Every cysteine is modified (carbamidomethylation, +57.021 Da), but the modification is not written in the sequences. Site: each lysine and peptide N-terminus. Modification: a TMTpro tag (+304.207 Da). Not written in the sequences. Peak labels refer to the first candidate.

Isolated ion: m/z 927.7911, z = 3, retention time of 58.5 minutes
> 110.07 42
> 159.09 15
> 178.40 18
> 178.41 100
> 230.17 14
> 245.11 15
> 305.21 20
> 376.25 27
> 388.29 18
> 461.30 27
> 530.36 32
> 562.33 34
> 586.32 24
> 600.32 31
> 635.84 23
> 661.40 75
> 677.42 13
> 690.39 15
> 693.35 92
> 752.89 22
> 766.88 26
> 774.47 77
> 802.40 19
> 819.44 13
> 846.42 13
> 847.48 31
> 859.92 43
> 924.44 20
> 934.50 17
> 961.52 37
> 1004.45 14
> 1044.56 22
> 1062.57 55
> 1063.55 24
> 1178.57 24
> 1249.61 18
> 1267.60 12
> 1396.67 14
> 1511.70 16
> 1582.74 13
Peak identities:
m/z 245.11: y2
m/z 677.42: y3
m/z 774.47: y4
m/z 934.50: y5
m/z 1178.57: y7
m/z 1249.61: y8
m/z 1396.67: y9
m/z 1511.70: y10
m/z 1582.74: y11
m/z 376.25: b1
m/z 562.33: b2
m/z 661.40: b3
m/z 847.48: b4
m/z 961.52: b5
m/z 1062.57: b6
m/z 600.32: b7++
m/z 635.84: b8++
m/z 693.35: b9++
m/z 766.88: b10++
m/z 802.40: b11++
m/z 859.92: b12++
m/z 924.44: b13++
m/z 1004.45: b14++
m/z 1044.56: b6-H2O
m/z 530.36: int. PK
m/z 690.39: int. CPK
m/z 819.44: int. ECPK
m/z 110.07: imm. H
m/z 159.09: imm. W
m/z 305.21: whole tag
Sequences that fit:
1. AWVWNTHADFADECPKPE 0.99
Modified residues: only the fixed ones
Formula: C114[13C]14H183N27[15N]4O36S
Calculated monoisotopic mass: 2780.3514 Da
Share of listed intensity explained: 77%
Source protein: Ran-specific GTPase-activating protein (RANBP1, P43487)
Residues: 119-136
Stretches of unproven order: P17-E18

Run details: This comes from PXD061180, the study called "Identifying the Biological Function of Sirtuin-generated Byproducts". Sample from Homo sapiens. Experimental condition: strain: HCT116; material: cell lysate; extract: soluble fraction after 48-58 °C heat gradient; multiplexed treatments: water control, O-acetyl-ADP-ribose, ADP-ribose, nicotinamide, NAD, AMP (1 mM each). The peptides come from proteins digested with trypsin. The instrument was Orbitrap Fusion Lumos, and the fragmentation method was HCD.